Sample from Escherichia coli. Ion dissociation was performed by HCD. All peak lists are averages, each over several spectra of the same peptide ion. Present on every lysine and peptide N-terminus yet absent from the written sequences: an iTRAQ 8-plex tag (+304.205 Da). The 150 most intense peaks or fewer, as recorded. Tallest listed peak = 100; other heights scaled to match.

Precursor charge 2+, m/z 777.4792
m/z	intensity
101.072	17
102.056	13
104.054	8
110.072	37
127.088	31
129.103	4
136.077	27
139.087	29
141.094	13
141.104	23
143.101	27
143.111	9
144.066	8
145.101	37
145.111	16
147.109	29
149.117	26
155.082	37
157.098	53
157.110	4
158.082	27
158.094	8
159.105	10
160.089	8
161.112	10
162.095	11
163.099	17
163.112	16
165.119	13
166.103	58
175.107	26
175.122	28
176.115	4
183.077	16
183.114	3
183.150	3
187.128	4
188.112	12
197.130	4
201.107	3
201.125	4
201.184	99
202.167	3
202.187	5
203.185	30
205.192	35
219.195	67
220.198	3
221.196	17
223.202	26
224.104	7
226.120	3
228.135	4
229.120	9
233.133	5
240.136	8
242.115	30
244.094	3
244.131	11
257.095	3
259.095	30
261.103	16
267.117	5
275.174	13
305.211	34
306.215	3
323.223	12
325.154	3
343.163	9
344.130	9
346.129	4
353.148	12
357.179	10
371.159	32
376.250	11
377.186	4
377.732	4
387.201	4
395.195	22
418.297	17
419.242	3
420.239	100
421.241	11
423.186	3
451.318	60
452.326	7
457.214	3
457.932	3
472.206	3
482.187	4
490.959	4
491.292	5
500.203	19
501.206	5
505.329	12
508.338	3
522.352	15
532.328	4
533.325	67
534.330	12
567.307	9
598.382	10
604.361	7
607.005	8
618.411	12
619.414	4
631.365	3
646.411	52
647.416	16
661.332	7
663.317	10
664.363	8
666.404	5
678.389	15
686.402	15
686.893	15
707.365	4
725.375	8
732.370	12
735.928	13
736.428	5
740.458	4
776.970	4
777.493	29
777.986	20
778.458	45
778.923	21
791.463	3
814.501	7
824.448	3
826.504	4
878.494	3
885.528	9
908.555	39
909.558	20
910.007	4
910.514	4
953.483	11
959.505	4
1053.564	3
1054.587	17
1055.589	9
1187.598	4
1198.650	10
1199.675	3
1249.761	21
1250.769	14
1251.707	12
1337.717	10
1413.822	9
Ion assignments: 451.318 = y1 +K, 522.352 = y2 +A, 740.458 = y4 +AF, 908.555 = y6 +PA, 420.239 = b1 +N(deam), 533.325 = b2 +L, 646.411 = b3 +L, 814.501 = b5 +PA, 885.528 = b6 +A, 505.329 = a2, 618.411 = a3, 305.211 = tag ion, 306.215 = tag ion isotope, 421.241 = b1 isotope, 452.326 = y1 isotope, 534.330 = b2 isotope, 619.414 = a3 isotope, 647.416 = b3 isotope, 909.558 = y6 isotope
ID: N(deam)LLPAAFAK [99%]
Chemical formula: C59[13C]14H120N16[15N]2O18 | Backbone bonds with an ion: 7 of 8 | Protein match: Glutamate/gamma-aminobutyrate antiporter (gadC, P63235) | Organism: Escherichia coli | Residues whose order the peaks leave open: P4-A5